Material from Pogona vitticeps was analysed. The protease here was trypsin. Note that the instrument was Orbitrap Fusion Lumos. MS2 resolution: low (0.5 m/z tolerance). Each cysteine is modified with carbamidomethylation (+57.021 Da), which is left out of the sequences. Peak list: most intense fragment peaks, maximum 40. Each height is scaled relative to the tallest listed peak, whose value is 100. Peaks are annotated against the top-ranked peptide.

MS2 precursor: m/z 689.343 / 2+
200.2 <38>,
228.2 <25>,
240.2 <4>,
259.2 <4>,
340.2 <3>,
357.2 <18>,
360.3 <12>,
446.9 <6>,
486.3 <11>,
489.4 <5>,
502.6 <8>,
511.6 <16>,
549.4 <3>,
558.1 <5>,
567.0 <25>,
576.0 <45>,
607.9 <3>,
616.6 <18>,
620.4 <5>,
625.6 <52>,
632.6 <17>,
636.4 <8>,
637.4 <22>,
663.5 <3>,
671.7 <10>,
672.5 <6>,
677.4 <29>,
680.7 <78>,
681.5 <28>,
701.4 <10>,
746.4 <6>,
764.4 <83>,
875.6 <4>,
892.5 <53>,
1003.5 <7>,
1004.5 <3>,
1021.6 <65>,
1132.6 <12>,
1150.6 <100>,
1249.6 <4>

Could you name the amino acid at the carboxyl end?
K = lysine.

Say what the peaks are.
y3 at 360.3, y4 at 489.4, y5 at 620.4, y6 at 677.4, y7 at 764.4, y8 at 892.5, y8²⁺ at 446.9, y9 at 1021.6, y9²⁺ at 511.6, y10 at 1150.6, y10²⁺ at 576.0, y11²⁺ at 632.6, b2 at 228.2, b3 at 357.2, b4 at 486.3, b6 at 701.4, b11²⁺ at 616.6, y7-H2O at 746.4, y8-NH3 at 875.6, y9-H2O at 1003.5, y10-H2O at 1132.6, y10-H2O²⁺ at 567.0, b3-NH3 at 340.2, a2 at 200.2, prec-H2O²⁺ at 680.7

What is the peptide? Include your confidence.
NIEEKSGMEGRK (very strong, 99%)